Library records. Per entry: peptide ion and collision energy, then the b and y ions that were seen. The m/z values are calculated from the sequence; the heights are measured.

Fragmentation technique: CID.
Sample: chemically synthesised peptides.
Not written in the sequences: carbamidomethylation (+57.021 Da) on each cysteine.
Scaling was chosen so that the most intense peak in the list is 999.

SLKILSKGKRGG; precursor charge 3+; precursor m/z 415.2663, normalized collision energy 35
201.123 70 b2
237.643 120 y5^2
289.162 30 y3
301.690 60 y6^2
329.218 30 b3
345.206 90 y7^2
401.748 200 y8^2
442.302 60 b4
458.290 500 y9^2
474.278 350 y5
522.338 999 y10^2
555.386 40 b5
556.369 10 b10^2
578.880 80 y11^2
584.880 10 b11^2
602.373 40 y6
642.419 50 b6
689.405 50 y7
770.513 20 b7
802.489 30 y8

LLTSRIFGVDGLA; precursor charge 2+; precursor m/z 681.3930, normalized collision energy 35
227.175 20 b2
260.160 20 y3
328.223 10 b3
375.187 180 y4
474.256 30 y5
494.303 30 b9^2
531.277 220 y6
551.816 30 b10^2
568.309 60 y11^2
571.356 410 b5
580.327 539 b11^2
624.851 10 y12^2
636.869 350 b12^2
791.430 40 y8
831.509 460 b7
888.530 80 b8
947.531 10 y9
987.599 999 b9
1034.563 30 y10
1102.625 110 b10
1135.611 100 y11
1159.647 190 b11

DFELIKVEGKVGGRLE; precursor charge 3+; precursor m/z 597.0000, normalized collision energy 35
261.145 30 y2
263.103 240 b2
315.682 70 y6^2
379.730 20 y7^2
392.145 250 b3
408.240 340 y8^2
417.246 40 y3
423.242 20 b7^2
472.762 70 y9^2
474.267 90 y4
487.763 50 b8^2
505.229 230 b4
516.274 40 b9^2
522.296 190 y10^2
531.289 759 y5
580.322 170 b10^2
586.343 390 y11^2
618.313 90 b5
629.856 80 b11^2
630.357 699 y6
642.885 659 y12^2
658.366 70 b12^2
686.877 30 b13^2
699.427 779 y13^2
746.408 90 b6
758.452 130 y7
763.949 999 y14^2
764.928 430 b14^2
815.473 60 y8
821.470 410 b15^2
837.483 40 y15^2
845.477 50 b7
944.516 60 y9
974.519 180 b8
1031.541 20 b9
1043.584 40 y10
1159.636 40 b10

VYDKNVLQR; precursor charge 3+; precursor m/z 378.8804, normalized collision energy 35
175.119 20 y1
208.634 20 y3^2
263.139 100 b2
303.178 150 y2
360.190 50 b6^2
416.262 140 y3
436.751 999 y7^2
515.330 10 y4
518.283 460 y8^2
620.304 20 b5
629.373 20 y5
719.372 40 b6

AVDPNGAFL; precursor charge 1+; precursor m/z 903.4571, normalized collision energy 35
279.170 20 y2
383.193 20 b4
497.235 20 b5
521.272 20 y5
554.257 50 b6
618.325 599 y6
625.294 769 b7
733.352 500 y7
772.362 999 b8

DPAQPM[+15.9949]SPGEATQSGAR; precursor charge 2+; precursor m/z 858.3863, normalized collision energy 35
284.124 43 b3
303.178 14 y3
410.201 43 y8^2
412.183 214 b4
438.712 14 y9^2
487.239 29 y10^2
518.268 29 y5
604.272 128 y12^2
619.316 14 y6
652.799 285 y13^2
656.271 57 b6
690.353 71 y7
716.828 86 y14^2
743.303 200 b7
752.346 57 y15^2
800.873 57 y16^2
840.356 999 b8
876.417 29 y9
973.470 200 y10
1026.420 43 b10
1060.502 114 y11
1097.457 29 b11
1304.590 757 y13
1432.649 14 y14
1541.654 29 b16

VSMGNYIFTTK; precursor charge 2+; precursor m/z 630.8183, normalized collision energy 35
187.108 20 b2
248.160 40 y2
349.208 150 y3
375.170 30 b4
386.716 20 y6^2
443.737 30 y7^2
472.248 90 y8^2
489.213 70 b5
496.277 430 y4
537.768 999 y9^2
581.284 320 y10^2
609.361 539 y5
652.276 40 b6
765.360 110 b7
772.424 240 y6
886.467 180 y7
912.428 50 b8
943.488 579 y8
1013.476 40 b9
1074.529 380 y9
1114.524 60 b10
1161.561 150 y10

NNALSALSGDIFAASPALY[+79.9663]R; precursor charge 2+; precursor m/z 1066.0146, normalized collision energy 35
413.214 20 b4
418.149 90 y2
500.246 20 b5
531.233 80 y3
571.283 30 b6
602.270 120 y4
680.818 10 y12^2
684.367 60 b7
699.323 859 y5
771.400 60 b8
780.877 10 y14^2
786.355 999 y6
828.421 30 b9
857.392 450 y7
859.911 30 y16^2
916.453 50 y17^2
928.429 500 y8
943.448 150 b10
951.972 30 y18^2
1008.993 10 y19^2
1056.532 100 b11
1075.497 450 y9
1188.581 150 y10
1203.600 190 b12
1274.638 190 b13
1303.608 90 y11
1345.675 460 b14
1360.630 330 y12
1432.707 380 b15
1447.662 410 y13
1560.746 140 y14
1600.797 40 b17
1631.783 70 y15
1713.881 70 b18
1718.815 110 y16
1831.899 20 y17
1956.910 30 b19

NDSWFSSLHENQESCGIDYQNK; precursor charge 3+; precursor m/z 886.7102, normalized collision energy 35
261.156 10 y2
317.109 40 b3
334.156 10 y5^2
389.214 50 y3
419.209 10 y7^2
499.224 60 y8^2
503.188 40 b4
542.740 70 y9^2
552.278 180 y4
602.257 20 b10^2
607.261 30 y10^2
650.257 120 b5
659.278 30 b11^2
667.305 519 y5
671.291 10 y11^2
723.308 140 b12^2
728.312 60 y12^2
737.289 50 b6
780.389 180 y6
787.829 190 b13^2
792.833 50 y13^2
824.321 40 b7
831.345 150 b14^2
837.410 340 y7
861.363 190 y14^2
911.360 110 b15^2
917.905 70 y15^2
937.405 20 b8
939.871 60 b16^2
961.421 260 y16^2
996.413 450 b17^2
997.441 310 y8
1004.937 719 y17^2
1053.927 280 b18^2
1074.464 30 b9
1078.471 999 y18^2
1084.473 310 y9
1135.458 110 b19^2
1171.511 649 y19^2
1199.487 210 b20^2
1203.506 30 b10
1213.515 110 y10
1215.027 300 y20^2
1256.509 100 b21^2
1272.540 30 y21^2
1317.549 60 b11
1445.608 30 b12
1574.651 40 b13
1661.683 20 b14